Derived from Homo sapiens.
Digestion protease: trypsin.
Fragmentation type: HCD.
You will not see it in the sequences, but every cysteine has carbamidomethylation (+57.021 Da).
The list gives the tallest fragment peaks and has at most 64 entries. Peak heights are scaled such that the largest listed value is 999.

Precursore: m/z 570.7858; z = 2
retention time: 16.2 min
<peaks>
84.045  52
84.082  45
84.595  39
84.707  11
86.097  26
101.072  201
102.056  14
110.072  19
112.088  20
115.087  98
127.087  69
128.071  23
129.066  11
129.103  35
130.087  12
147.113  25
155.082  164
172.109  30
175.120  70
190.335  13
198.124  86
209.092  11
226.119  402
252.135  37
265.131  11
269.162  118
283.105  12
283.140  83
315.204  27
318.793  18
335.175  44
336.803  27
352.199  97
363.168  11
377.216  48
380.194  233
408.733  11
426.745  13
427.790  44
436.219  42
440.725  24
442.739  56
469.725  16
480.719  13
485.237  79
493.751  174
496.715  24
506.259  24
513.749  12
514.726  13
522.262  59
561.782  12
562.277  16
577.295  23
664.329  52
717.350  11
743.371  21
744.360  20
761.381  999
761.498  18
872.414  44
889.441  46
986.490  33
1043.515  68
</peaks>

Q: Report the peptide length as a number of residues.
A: 11 residues.

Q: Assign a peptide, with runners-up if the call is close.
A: PGPQPSAETTR, 99%

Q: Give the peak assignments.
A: 84.05 = immonium E-H2O; 101.07 = immonium Q; 102.06 = immonium E; 112.09 = immonium R-NH3; 127.09 = a2; 155.08 = b2; 175.12 = y1; 198.12 = internal PQ-CO; 226.12 = internal PQ; 252.14 = b3; 283.14 = internal GPQ; 352.20 = a4; 363.17 = b4-NH3; 377.22 = y3; 380.19 = b4; 436.22 = y8-H2O++; 485.24 = y9-NH3++; 493.75 = y9++; 506.26 = y4; 513.75 = y10-NH3++; 522.26 = y10++; 561.78 = prec-H2O++; 562.28 = prec-NH3++; 577.30 = y5; 664.33 = y6; 743.37 = y7-H2O; 744.36 = y7-NH3; 761.38 = y7; 872.41 = y8-NH3; 889.44 = y8; 986.49 = y9; 1043.52 = y10